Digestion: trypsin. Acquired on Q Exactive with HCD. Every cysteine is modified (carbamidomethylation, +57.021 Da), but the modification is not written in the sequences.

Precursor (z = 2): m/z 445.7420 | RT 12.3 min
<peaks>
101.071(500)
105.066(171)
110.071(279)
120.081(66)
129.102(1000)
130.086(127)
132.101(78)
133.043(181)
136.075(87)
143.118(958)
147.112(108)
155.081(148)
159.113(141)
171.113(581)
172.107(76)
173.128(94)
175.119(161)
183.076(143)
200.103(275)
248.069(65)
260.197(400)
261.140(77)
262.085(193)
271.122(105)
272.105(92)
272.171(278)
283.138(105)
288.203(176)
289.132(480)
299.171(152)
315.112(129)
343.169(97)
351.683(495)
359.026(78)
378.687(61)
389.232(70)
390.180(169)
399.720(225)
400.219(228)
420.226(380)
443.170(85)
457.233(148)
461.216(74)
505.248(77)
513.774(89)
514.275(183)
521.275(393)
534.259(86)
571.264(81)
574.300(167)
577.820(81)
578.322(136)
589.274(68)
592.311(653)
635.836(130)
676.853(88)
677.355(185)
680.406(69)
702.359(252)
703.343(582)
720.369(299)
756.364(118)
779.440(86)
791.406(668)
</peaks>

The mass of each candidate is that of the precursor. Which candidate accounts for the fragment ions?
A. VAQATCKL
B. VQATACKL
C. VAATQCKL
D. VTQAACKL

Option A: VAQATCKL. Looking at matched b and y ions, we get 10 for A, 7 for B, 6 for C and 5 for D.

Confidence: 0.99
Fragment matches: 143.118 = a2; 791.406 = y7; 592.311 = y5; 703.343 = y6-NH3; 171.113 = b2; 101.071 = immonium Q; 351.683 = y6-H2O 2+; 289.132 = CK internal; 260.197 = y2; 521.275 = y4; 420.226 = y3; 720.369 = y6; 200.103 = AQ internal; 702.359 = y6-H2O; 262.085 = TC internal; 133.043 = immonium C(cam); 390.180 = TCK internal; 574.300 = y5-H2O; 299.171 = b3; 132.101 = y1; 261.140 = y4 2+; 172.107 = AQ-CO internal; 461.216 = ATCK internal